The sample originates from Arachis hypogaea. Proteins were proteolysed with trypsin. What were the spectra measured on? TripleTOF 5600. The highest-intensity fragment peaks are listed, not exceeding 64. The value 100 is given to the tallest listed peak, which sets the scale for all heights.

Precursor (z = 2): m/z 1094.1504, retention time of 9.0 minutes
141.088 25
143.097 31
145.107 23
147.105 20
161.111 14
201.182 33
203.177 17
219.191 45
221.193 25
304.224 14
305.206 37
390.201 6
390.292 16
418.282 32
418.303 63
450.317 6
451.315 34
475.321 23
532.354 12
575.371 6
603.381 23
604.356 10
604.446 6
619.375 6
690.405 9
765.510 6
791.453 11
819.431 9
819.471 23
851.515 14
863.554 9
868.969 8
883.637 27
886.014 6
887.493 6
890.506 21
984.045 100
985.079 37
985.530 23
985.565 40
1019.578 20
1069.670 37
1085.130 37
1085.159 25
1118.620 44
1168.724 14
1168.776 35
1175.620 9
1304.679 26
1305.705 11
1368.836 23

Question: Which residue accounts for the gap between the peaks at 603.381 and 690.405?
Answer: With a residue mass of 87.032, serine (S) matches the gap of 87.024.

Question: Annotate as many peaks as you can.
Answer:
418.303 → b1+
451.315 → y1+
475.321 → b2+
603.381 → b4+
619.375 → int. GEK(itraq8)
690.405 → b5+
819.471 → y10-H2O++
868.969 → b12++
883.637 → y2+
890.506 → b7+
1069.670 → y4+
1085.130 → parent-H2O++
1118.620 → b9+
1168.776 → y5+
1175.620 → b10+
1304.679 → b11+
1368.836 → y7+

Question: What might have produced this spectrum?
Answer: (itraq8)-IGGASEAEVGEK(itraq8)K(itraq8) (99%)

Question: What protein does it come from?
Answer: Chaperonin CPN60-2 (Ahy_B09g098392, A0A444XRR7), residues 412 to 424; number of other genes with the same peptide: 3.

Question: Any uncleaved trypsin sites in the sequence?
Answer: The missed-cleavage count is 1, with no cut after K12.

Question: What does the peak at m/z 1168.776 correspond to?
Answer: m/z 1168.776 corresponds to y5+, i.e. the last 5 residues (VGEKK), charge 1+.

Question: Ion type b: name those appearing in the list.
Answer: b1, b2, b4, b5, b7, b9, b10, b11 and b12.